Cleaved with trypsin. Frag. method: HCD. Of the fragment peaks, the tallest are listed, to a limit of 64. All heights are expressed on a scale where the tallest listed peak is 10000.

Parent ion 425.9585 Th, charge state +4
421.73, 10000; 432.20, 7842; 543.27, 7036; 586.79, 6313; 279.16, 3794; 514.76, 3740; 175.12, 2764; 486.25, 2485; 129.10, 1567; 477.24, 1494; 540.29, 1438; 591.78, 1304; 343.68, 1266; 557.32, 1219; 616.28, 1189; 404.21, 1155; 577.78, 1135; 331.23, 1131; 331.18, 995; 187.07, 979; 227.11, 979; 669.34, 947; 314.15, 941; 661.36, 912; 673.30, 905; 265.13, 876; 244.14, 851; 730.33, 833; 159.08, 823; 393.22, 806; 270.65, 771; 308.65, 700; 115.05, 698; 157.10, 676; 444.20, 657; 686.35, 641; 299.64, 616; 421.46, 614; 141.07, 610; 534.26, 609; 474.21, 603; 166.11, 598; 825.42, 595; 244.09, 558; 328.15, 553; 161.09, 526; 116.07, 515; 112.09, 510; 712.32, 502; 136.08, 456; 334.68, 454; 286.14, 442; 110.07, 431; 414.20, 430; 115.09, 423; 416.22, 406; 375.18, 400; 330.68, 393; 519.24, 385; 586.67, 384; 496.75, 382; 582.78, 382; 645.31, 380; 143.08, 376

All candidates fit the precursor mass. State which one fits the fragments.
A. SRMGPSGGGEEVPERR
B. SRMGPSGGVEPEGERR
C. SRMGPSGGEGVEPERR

C, peptide SRMGPSGGEGVEPERR. In terms of matched b and y ions, the counts are 18 for A, 15 for B and 20 for C.

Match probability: 99%
Fragment assignments:
112.09 → immonium R-NH3
115.05 → GG internal
129.10 → GV-CO internal
157.10 → GV internal
159.08 → GE-CO internal
166.11 → y2²⁺
175.12 → y1
187.07 → GE internal
244.09 → GGE internal
244.14 → b2
265.13 → b5²⁺
270.65 → y4-NH3²⁺
279.16 → y4²⁺
286.14 → EGV internal
299.64 → b6-H2O²⁺
308.65 → b6²⁺
328.15 → b7-H2O²⁺
334.68 → y5-H2O²⁺
343.68 → y5²⁺
375.18 → b3
393.22 → y6²⁺
404.21 → a4
421.46 → prec-H2O⁴⁺
421.73 → y7²⁺
432.20 → b4
477.24 → y8-H2O²⁺
486.25 → y8²⁺
514.76 → y9²⁺
534.26 → y10-H2O²⁺
540.29 → y4-NH3
543.27 → y10²⁺
557.32 → y4
577.78 → y11-H2O²⁺
586.79 → y11²⁺
616.28 → b6
645.31 → a7
673.30 → b7
686.35 → y5
712.32 → b8-H2O
730.33 → b8
825.42 → y7-NH3